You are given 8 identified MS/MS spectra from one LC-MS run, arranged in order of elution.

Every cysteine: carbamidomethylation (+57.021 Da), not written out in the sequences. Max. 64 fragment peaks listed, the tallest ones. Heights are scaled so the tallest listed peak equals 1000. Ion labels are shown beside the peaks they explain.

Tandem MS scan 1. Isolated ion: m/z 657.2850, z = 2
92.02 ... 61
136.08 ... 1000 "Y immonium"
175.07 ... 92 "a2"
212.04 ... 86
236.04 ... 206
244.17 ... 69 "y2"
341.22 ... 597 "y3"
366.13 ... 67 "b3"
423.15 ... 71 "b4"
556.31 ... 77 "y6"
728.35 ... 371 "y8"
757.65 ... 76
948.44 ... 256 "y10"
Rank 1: SDYGYGDAGSPPK - 0.99
Molecular formula: C57H80N14O22; Mass error: -1.3 ppm; Matched intensity: 86%; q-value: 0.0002

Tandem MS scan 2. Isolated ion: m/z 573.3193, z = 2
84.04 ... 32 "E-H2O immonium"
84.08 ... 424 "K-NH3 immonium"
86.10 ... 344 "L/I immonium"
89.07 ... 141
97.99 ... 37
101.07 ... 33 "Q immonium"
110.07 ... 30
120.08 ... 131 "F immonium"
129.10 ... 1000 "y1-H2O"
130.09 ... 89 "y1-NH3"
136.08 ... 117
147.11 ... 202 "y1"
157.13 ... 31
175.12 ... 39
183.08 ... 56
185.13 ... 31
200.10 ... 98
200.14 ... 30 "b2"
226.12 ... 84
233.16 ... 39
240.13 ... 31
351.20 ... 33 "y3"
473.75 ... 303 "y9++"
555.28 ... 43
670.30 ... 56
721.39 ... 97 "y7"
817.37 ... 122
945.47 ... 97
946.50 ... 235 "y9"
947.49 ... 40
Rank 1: KAPQEGAIGFK - 0.90
Molecular formula: C52H84N14O15; Mass error: -0.0 ppm; Matched intensity: 73%; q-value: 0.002

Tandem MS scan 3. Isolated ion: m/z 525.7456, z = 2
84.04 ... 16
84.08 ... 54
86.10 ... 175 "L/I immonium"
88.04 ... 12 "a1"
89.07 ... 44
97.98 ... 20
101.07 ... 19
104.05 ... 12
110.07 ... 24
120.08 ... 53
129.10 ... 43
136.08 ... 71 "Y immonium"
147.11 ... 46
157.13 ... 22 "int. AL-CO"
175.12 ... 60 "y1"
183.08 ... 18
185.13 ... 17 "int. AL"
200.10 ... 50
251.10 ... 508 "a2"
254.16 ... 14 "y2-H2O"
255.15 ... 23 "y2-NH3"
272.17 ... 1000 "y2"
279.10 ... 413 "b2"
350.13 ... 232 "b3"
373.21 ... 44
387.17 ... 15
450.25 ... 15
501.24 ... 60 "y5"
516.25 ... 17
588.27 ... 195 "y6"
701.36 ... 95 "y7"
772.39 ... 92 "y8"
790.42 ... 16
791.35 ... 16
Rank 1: DYALSGGDPR - 0.99
Molecular formula: C44H67N13O17; Mass error: -1.1 ppm; Matched intensity: 85%; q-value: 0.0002

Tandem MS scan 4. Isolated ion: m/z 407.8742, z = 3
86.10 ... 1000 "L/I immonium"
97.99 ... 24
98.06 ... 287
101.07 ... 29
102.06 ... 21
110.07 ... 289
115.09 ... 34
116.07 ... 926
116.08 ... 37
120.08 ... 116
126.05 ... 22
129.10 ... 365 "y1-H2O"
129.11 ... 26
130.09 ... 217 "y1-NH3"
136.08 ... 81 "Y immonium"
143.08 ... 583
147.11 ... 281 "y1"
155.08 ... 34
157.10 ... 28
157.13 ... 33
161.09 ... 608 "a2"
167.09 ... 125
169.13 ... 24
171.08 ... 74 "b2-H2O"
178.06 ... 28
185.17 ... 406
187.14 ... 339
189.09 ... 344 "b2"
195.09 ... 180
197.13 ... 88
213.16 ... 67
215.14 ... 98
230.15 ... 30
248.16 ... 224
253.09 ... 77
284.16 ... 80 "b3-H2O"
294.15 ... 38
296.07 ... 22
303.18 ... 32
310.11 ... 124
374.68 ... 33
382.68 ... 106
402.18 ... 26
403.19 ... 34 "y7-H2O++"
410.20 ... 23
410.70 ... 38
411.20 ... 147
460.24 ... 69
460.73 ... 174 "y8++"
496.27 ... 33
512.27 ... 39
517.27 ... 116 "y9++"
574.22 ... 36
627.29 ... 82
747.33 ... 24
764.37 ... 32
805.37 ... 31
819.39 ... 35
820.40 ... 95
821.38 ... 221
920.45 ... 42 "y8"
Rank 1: TSIPNGDYNLK - 0.90
Molecular formula: C53H84N14O19; Mass error: -2.4 ppm; Matched intensity: 39%; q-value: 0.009

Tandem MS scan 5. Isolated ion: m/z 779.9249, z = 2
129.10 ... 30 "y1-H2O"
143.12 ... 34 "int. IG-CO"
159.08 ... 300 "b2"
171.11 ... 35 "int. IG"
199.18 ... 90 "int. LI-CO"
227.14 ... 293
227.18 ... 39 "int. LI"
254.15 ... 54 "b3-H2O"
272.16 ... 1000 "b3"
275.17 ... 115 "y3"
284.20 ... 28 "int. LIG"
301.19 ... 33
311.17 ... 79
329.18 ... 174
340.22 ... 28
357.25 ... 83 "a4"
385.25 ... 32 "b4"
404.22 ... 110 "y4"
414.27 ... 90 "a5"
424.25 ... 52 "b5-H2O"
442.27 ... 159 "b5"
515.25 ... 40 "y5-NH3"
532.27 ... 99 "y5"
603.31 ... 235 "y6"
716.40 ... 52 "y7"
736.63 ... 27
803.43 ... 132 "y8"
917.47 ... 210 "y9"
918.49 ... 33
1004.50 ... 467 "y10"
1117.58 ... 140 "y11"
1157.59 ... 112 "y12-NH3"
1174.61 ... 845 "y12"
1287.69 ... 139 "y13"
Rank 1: SALIGLSNSLAQEGAK - 0.99
Molecular formula: C66H115N19O24; Mass error: -0.6 ppm; Matched intensity: 88%; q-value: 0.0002

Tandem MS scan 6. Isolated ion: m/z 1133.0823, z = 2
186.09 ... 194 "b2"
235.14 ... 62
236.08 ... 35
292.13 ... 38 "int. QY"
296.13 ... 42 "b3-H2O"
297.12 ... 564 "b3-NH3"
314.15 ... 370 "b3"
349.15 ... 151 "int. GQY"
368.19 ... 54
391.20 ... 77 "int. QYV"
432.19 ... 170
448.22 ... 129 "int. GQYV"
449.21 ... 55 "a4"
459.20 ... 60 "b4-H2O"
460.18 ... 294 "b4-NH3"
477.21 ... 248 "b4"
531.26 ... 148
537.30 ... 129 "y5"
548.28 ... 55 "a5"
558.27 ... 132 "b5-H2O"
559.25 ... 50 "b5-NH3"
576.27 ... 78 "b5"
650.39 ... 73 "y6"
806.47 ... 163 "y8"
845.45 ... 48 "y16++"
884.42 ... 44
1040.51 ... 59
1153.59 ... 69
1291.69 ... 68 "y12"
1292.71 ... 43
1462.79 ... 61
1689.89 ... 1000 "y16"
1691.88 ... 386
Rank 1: QGQYVPMGIEEQVGVIYAGVK - 0.90
Molecular formula: C102H161N25O31S; Mass error: -0.5 ppm; Matched intensity: 78%; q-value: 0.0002

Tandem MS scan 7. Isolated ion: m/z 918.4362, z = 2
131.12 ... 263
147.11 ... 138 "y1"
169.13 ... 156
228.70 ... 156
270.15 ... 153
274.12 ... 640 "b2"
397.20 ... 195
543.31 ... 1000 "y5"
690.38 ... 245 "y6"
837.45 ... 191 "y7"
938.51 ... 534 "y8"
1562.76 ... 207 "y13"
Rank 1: LCSFDFQTFFPVAEK - 0.90
Molecular formula: C87H122N18O24S; Mass error: -1.2 ppm; Matched intensity: 76%; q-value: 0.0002

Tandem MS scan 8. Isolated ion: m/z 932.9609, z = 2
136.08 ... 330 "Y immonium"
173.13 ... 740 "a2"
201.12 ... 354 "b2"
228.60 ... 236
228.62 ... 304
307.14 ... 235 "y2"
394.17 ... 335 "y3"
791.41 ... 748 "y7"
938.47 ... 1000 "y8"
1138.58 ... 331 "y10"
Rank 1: SIYDTFSLFGNILSCK - 0.90
Molecular formula: C85H129N19O26S; Mass error: -0.2 ppm; Matched intensity: 88%; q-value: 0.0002

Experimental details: The sample was taken from Caenorhabditis elegans. The study asks how C. elegans encodes a learned salt concentration, and seeks neuronal targets of the kinase PKC-1. Neuron-specific proteins were biotinylated by pan-neuronal TurboID and enriched with streptavidin. Total and phosphopeptide profiles were then compared between pkc-1 loss-of-function mutants and worms expressing gain-of-function pkc-1 pan-neuronally, in triplicate. The sample: material: whole animals, neuronal proteins labelled by TurboID; genotype: pkc-1(nj3) loss of function; pan-neuronal TurboID; time: young adult; extract: streptavidin-enriched proteins, total peptides. Digestion of the proteins employed trypsin. These are HCD spectra acquired on Q Exactive HF.